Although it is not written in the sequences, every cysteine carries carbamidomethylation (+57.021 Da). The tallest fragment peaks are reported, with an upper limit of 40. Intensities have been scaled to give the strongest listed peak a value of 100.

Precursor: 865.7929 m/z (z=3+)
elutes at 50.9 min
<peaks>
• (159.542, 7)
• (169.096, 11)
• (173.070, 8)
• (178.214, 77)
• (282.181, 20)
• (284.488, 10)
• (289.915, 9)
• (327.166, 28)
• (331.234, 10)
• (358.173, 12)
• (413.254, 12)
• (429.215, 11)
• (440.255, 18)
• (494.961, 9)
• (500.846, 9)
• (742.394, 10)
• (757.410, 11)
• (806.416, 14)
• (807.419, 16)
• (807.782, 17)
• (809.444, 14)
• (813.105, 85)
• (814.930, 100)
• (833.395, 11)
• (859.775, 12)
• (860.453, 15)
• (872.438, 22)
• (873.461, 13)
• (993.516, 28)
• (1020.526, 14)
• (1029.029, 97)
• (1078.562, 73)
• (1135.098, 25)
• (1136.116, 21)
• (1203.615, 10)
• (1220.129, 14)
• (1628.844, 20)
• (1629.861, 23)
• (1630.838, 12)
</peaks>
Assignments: 814.930 is y15 2+ | 1029.029 is y18 2+ | 813.105 is y22 3+ | 1078.562 is y19 2+ | 327.166 is b4 | 993.516 is y17 2+ | 1135.098 is y20 2+ | 1629.861 is y15 isotope | 872.438 is y16 2+ | 1628.844 is y15 | 282.181 is internal PAL | 440.255 is b5 | 809.444 is b16-NH3 2+ | 1020.526 is y18-NH3 2+ | 806.416 is y15-NH3 2+ | 859.775 is parent-H2O 3+ | 358.173 is internal K[GG]D | 833.395 is y7 | 757.410 is y14-H2O 2+ | 169.096 is internal PA | 331.234 is y3 | 1203.615 is y10
Likeliest peptide: ASPALVAK[GG]DPGTVANKKEEEDLAK (prob. 0.90)
Modifications: a diglycine remnant of ubiquitin on K8
Precursor mass error: +0.7 ppm
Explained intensity: 71%
Species: Homo sapiens
Order taken from the database: A1-S2, P3-A4, P10-A14, N15-K17, E18-D21, L22-K24

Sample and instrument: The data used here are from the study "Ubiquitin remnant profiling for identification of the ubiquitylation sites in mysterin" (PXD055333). Origin (species): Homo sapiens. The sample: strain: HEK293T; material: cells; genotype: mysterin RING finger and RZ finger mutant (H4014N/H4509A) overexpression; extract: K-ε-GG ubiquitin remnant peptide enrichment. The protein sample was treated with trypsin for digestion. The instrument was Orbitrap Fusion Lumos, and the fragmentation method was HCD.